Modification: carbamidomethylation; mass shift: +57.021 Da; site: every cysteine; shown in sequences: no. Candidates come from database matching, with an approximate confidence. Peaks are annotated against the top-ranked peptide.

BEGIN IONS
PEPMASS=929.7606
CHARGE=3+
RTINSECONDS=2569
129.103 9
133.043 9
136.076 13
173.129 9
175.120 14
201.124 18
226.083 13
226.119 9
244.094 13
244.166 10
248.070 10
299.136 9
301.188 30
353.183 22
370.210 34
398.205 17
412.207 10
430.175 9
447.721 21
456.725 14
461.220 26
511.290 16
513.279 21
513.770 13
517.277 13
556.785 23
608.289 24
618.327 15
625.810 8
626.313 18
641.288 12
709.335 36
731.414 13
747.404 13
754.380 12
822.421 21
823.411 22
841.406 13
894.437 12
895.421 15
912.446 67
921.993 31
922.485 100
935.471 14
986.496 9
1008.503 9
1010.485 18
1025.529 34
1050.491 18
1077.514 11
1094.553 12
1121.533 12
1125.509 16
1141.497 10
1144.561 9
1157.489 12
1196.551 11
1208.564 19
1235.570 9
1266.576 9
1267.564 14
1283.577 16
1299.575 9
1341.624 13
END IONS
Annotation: no ion series assigned
Peptide matches: no confident match
Observed mass: 2786.260 Da

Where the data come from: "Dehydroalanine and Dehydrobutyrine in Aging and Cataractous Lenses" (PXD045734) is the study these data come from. The sample analysed here came from Homo sapiens. Conditions of this sample: material: lens fiber cells; extract: urea-insoluble fraction. Protease used: trypsin. MS instrument: Q Exactive | fragmentation: HCD.